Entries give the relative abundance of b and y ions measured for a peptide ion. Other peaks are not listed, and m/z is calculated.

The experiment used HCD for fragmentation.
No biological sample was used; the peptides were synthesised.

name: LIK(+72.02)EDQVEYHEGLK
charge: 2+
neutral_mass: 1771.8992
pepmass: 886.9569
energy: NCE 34
ions:
  147.1128: 59  # y1
  227.1754: 21  # b2
  317.2183: 23  # y3
  427.2915: 37  # b3
  446.2609: 37  # y4
  583.3198: 51  # y5
  746.3832: 61  # y6
  773.8728: 43  # y12 2+
  875.4258: 89  # y7
  974.4942: 46  # y8
  1217.5797: 100  # y10
  1346.6223: 59  # y11
  1546.7384: 37  # y12

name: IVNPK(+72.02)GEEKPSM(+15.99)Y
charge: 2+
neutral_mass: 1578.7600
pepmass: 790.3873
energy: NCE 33
ions:
  182.0812: 3  # y1
  213.1598: 65  # b2
  327.2027: 29  # b3
  329.1166: 13  # y2
  416.1486: 4  # y3
  513.2014: 50  # y4
  578.7632: 4  # y9 2+
  627.2896: 100  # y10 2+
  641.2963: 15  # y5
  684.3110: 10  # y11 2+
  770.3389: 13  # y6
  899.3815: 6  # y7
  956.4030: 68  # y8
  1156.5190: 14  # y9
  1253.5718: 62  # y10
  1367.6147: 12  # y11

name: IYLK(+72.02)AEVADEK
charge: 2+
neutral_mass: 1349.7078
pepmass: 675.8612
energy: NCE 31
ions:
  147.1128: 84  # y1
  276.1554: 31  # y2
  277.1547: 100  # b2
  281.1476: 1  # y5 2+
  331.1996: 1  # b5 2+
  390.2387: 14  # b3
  391.1823: 17  # y3
  462.2195: 27  # y4
  481.2455: 12  # y8 2+
  537.7875: 18  # y9 2+
  538.2871: 1  # b9 2+
  561.2878: 18  # y5
  619.3192: 10  # y10 2+
  690.3304: 21  # y6
  761.3676: 94  # y7
  790.4345: 3  # b6
  889.5029: 1  # b7
  961.4836: 78  # y8
  1074.5677: 78  # y9
  1075.5670: 27  # b9
  1237.6311: 15  # y10

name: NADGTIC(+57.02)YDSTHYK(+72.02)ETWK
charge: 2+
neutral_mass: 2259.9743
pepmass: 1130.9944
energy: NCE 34
ions:
  186.0873: 100  # b2
  333.1921: 53  # y2
  434.2398: 48  # y3
  459.1834: 50  # b5
  763.3985: 82  # y5
  926.4618: 84  # y6
  1063.5208: 31  # y7
  1251.6005: 45  # y9
  1366.6273: 75  # y10
  1529.6907: 52  # y11

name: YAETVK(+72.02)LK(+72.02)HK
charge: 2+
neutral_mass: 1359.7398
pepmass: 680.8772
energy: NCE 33
ions:
  147.1128: 34  # y1
  235.1077: 88  # b2
  284.1717: 45  # y2
  364.1503: 21  # b3
  448.7818: 8  # y6 2+
  465.1980: 12  # b4
  484.2878: 40  # y3
  499.3057: 37  # y7 2+
  563.8270: 29  # y8 2+
  597.3719: 53  # y4
  599.3455: 31  # y9 2+
  797.4880: 100  # y5
  896.5564: 55  # y6
  997.6041: 75  # y7
  1126.6466: 60  # y8
  1197.6837: 23  # y9

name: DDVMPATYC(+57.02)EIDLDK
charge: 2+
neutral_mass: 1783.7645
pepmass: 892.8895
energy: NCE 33
ions:
  147.1128: 11  # y1
  231.0612: 49  # b2
  262.1397: 13  # y2
  330.1296: 91  # b3
  375.2238: 9  # y3
  461.1701: 3  # b4
  490.2508: 14  # y4
  603.3348: 13  # y5
  662.8081: 21  # y11 2+
  728.3284: 3  # y12 2+
  732.3774: 12  # y6
  835.3760: 12  # y14 2+
  892.4081: 27  # y7
  1055.4714: 26  # y8
  1156.5190: 32  # y9
  1227.5562: 19  # y10
  1324.6089: 100  # y11
  1455.6494: 7  # y12

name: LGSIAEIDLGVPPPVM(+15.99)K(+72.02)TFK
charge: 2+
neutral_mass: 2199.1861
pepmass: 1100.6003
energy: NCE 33
ions:
  147.1128: 11  # y1
  171.1128: 7  # b2
  258.1448: 9  # b3
  294.1812: 5  # y2
  395.2289: 6  # y3
  442.2660: 5  # b5
  571.3086: 14  # b6
  595.3450: 6  # y4
  742.3804: 6  # y5
  799.4196: 10  # b8
  938.5016: 6  # y7
  969.5251: 5  # b10
  1035.5543: 14  # y8
  1068.5935: 82  # b11
  1132.6071: 100  # y9
  1288.6970: 6  # y11

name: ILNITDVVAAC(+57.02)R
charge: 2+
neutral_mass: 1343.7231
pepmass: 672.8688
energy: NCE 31
ions:
  175.1190: 15  # y1
  227.1754: 49  # b2
  335.1496: 7  # y2
  338.1840: 1  # y6 2+
  341.2183: 65  # b3
  406.1867: 12  # y3
  454.3024: 7  # b4
  477.2238: 25  # y4
  502.7633: 1  # y9 2+
  576.2922: 29  # y5
  616.3268: 1  # y11 2+
  670.3770: 2  # b6
  675.3607: 29  # y6
  769.4454: 1  # b7
  790.3876: 38  # y7
  868.5139: 1  # b8
  891.4353: 100  # y8
  1004.5193: 27  # y9
  1010.5881: 1  # b10
  1118.5623: 47  # y10
  1231.6464: 5  # y11

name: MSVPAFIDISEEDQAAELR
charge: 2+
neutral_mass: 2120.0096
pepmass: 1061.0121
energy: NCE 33
ions:
  175.1190: 100  # y1
  288.2030: 62  # y2
  417.2456: 21  # y3
  488.2827: 14  # y4
  559.3198: 19  # y5
  687.3784: 34  # y6
  802.4053: 21  # y7
  931.4479: 31  # y8
  1147.5226: 33  # y10
  1375.6335: 30  # y12

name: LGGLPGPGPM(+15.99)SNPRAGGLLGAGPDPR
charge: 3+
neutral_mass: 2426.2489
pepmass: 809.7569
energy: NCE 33
ions:
  171.1128: 13  # b2
  175.1190: 49  # y1
  228.1343: 27  # b3
  341.2183: 8  # b4
  387.1987: 100  # y3
  495.2926: 12  # b6
  541.2729: 10  # y5
  669.3315: 64  # y7
  724.3918: 22  # y15 2+
  766.8856: 22  # b17 2+
  1157.5897: 17  # y25 2+
  1347.6838: 13  # b14
  1418.7209: 9  # b15

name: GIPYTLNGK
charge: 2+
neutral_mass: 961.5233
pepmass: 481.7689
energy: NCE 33
ions:
  147.1128: 27  # y1
  171.1128: 13  # b2
  204.1343: 16  # y2
  216.1343: 5  # y4 2+
  318.1772: 36  # y3
  396.7162: 91  # y7 2+
  431.2289: 1  # b4
  431.2613: 21  # y4
  532.3090: 100  # y5
  695.3723: 94  # y6
  759.4036: 11  # b7
  792.4250: 49  # y7

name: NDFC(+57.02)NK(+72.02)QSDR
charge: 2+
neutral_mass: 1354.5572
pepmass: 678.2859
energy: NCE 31
ions:
  175.1190: 100  # y1
  230.0771: 47  # b2
  290.1459: 10  # y2
  353.1799: 3  # y5 2+
  377.1456: 24  # b3
  377.1779: 36  # y3
  505.2365: 36  # y4
  621.2644: 1  # y9 2+
  705.3526: 27  # y5
  819.3955: 49  # y6
  851.3352: 1  # b6
  979.3938: 1  # b7
  979.4261: 1  # y7
  1241.5215: 1  # y9

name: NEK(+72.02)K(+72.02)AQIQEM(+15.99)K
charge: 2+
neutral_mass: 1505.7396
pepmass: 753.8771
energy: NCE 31
ions:
  147.1128: 35  # y1
  244.0928: 31  # b2
  294.1482: 26  # y2
  423.1908: 36  # y3
  444.2089: 100  # b3
  532.2762: 1  # y8 2+
  551.2494: 76  # y4
  632.3343: 13  # y9 2+
  644.3250: 19  # b4
  680.8243: 12  # b10 2+
  715.3621: 11  # b5
  792.3920: 19  # y6
  843.4207: 6  # b6
  863.4291: 53  # y7
  1063.5452: 61  # y8
  1084.5634: 7  # b8
  1263.6613: 16  # y9

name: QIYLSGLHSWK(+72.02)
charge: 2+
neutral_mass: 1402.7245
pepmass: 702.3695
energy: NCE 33
ions:
  110.0706: 51  # imm. H
  242.1499: 100  # b2
  405.2133: 24  # y2
  492.2453: 20  # y3
  605.3293: 13  # b5
  629.3042: 22  # y4
  742.3882: 38  # y5